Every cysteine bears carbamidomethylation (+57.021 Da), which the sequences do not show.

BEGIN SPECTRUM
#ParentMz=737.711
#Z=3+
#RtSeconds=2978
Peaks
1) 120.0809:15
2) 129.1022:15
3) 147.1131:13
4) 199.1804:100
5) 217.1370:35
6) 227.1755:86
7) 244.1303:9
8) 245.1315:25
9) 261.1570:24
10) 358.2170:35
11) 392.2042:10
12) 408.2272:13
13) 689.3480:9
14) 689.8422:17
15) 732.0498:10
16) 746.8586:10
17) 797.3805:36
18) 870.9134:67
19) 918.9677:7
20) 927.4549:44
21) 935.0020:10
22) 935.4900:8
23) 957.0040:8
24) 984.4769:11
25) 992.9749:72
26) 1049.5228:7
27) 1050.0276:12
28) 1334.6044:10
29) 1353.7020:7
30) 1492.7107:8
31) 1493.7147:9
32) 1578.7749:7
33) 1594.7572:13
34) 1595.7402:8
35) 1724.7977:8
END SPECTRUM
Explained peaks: 199.1804 [a2], 227.1755 [b2], 992.9749 [y17^2], 870.9134 [y15^2], 927.4549 [y16^2], 797.3805 [y14^2], 358.2170 [b3], 217.1370 [int. IM-28], 245.1315 [int. IM], 261.1570 [y2], 120.0809 [Imm-F], 129.1022 [y1-18], 147.1131 [y1], 408.2272 [y3], 1050.0276 [y18^2 iso1], 984.4769 [y17-17^2], 392.2042 [int. MLF], 746.8586 [y13^2], 1493.7147 [y13 iso1], 689.3480 [y12^2], 244.1303 [y2-17], 1492.7107 [y13], 1049.5228 [y18^2]
Candidate peptides:
#1 IIMLFTDGGEERAQEIFNK (very strong, 99%)
PTMs: none; Theoretical neutral mass: 2210.1042 Da; Matched intensity: 86%; Bond coverage: 10 of 18; Measured neutral mass: 2210.111 Da

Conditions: The sample was prepared from Homo sapiens. Digested with trypsin. The peptide ions were fragmented by HCD.